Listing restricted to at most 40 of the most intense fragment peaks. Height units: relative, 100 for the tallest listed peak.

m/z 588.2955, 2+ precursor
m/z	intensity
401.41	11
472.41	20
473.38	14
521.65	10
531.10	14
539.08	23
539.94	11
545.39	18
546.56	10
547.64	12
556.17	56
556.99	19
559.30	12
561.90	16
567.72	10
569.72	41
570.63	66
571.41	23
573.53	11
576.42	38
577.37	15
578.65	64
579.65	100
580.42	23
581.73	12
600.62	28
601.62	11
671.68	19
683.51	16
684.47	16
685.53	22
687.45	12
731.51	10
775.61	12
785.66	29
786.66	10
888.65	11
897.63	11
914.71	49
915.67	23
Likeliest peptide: NM[+15.9949]ENAGAALIR, 99%
Chemical formula: C47H82N16O17S | Calculated mass: 1174.5765 Da | Matched intensity: 43% | Backbone bonds with an ion: 7 of 10 | Protein match: RuBisCO large subunit-binding protein subunit alpha, chloroplastic (SELMODRAFT_104038, D8RRA0) | Location: 69-79 | Protein's organism: Selaginella moellendorffii | Peptide ends: one end was not made by the enzyme
Ions assigned: {"y3": 401.41, "y4": 472.41, "b5": 576.42, "b5 isotope": 577.37, "parent-H2O^2+": 579.65, "y6": 600.62, "y6 isotope": 601.62, "y7": 671.68, "b7-NH3": 687.45, "b8": 775.61, "y8": 785.66, "y8 isotope": 786.66, "b9": 888.65, "y9-NH3": 897.63, "y9": 914.71, "y9 isotope": 915.67}

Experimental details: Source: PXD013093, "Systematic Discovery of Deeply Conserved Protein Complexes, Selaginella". Species: Selaginella moellendorffii. Experimental condition: run type: fraction series; material: green tissue; extract: native protein extract, size exclusion chromatography; fraction: SEC fraction 23. Proteolysis was carried out with trypsin. Recorded on Orbitrap Fusion Lumos. Fragments were measured at unit resolution, so match them within 0.5 m/z.